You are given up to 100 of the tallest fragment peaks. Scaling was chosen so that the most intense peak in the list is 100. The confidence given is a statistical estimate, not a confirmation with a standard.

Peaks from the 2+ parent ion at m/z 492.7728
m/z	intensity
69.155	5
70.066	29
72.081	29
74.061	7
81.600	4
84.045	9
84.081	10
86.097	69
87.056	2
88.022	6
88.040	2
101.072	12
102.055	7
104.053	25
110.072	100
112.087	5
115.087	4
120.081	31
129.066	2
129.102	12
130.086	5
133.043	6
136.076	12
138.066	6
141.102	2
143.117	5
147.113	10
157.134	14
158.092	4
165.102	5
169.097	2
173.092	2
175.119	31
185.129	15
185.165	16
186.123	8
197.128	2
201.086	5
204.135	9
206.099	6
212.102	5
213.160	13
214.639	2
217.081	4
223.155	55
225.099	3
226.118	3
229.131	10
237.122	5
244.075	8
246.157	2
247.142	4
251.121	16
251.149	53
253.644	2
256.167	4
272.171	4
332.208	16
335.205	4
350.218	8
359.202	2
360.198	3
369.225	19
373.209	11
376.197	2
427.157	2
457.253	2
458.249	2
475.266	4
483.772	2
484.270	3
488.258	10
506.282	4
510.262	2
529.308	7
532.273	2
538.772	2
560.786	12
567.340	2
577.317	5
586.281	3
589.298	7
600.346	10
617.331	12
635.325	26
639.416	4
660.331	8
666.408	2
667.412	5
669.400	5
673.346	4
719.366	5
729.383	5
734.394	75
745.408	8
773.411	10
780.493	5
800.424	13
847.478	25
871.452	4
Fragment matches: y1 +R at 175.119 | y3 +GQ at 360.198 | y5 +GA at 488.258 | y6 +F at 635.325 | y7 +V at 734.394 | y8 +L at 847.478 | b2 +HL at 251.149 | b3 +V at 350.218 | y1-17 at 158.092 | b3-18 at 332.208 | a2 at 223.155 | int(GA) at 129.066 | int(LV-28) at 185.165 | int(LV) at 213.160 | int(VF) at 247.142 | imm V at 72.081 | imm Q-17 at 84.045 | imm L/I at 86.097 | imm Q at 101.072 | imm H at 110.072 | imm R-17 at 112.087 | imm F at 120.081
Suggested sequence: HLVFGAGQR
Match probability: 0.99
Modified residues: none
Formula: C44H69N15O11
Monoisotopic mass: 983.5301 Da
Precursor mass error: +1.0 ppm
Matched intensity: 55%
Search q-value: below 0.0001
Protein: Iron-containing alcohol dehydrogenase (Pden_0242, A1AYL2)
Protein positions: 14-22
Observed mass: 983.531 Da
Stretches of unproven order: G5-A6, G7-Q8
Looks chimeric with: MFQNYDSHSDPAAHPPR/4 at m/z 493.22, with y2 at 272.171 | y3 at 369.225 | y4 at 506.282 | y5 at 577.317 | y7 at 745.408

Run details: The analysed material came from Paracoccus denitrificans SD1. Proteins were proteolysed with trypsin. Data were collected with HCD fragmentation on Orbitrap Exploris 480.